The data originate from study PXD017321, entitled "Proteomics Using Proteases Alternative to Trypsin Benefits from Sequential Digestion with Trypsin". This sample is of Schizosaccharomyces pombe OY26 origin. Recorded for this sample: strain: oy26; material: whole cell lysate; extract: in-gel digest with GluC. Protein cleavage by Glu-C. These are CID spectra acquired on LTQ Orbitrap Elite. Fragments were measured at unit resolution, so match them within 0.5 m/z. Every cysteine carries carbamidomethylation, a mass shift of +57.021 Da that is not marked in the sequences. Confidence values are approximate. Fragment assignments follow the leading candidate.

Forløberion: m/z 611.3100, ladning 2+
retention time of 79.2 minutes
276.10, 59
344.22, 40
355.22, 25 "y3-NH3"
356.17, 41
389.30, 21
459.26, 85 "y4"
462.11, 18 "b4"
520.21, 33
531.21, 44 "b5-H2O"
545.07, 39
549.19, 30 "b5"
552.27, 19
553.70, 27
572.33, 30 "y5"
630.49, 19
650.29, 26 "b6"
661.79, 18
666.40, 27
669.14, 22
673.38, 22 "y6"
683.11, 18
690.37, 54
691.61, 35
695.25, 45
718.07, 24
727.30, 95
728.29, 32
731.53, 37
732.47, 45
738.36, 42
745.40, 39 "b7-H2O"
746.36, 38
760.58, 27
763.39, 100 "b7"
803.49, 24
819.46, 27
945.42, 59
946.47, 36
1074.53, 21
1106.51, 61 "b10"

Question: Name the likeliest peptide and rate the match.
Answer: LSNFSTISQQP 0.99

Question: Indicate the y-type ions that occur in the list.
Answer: y4, y5 and y6.

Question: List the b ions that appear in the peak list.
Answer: b4, b5, b6, b7 and b10.

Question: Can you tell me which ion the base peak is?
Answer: m/z 763.39: b7, the first 7 residues (LSNFSTI), charge 1+.

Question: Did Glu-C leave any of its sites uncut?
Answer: The peptide contains none.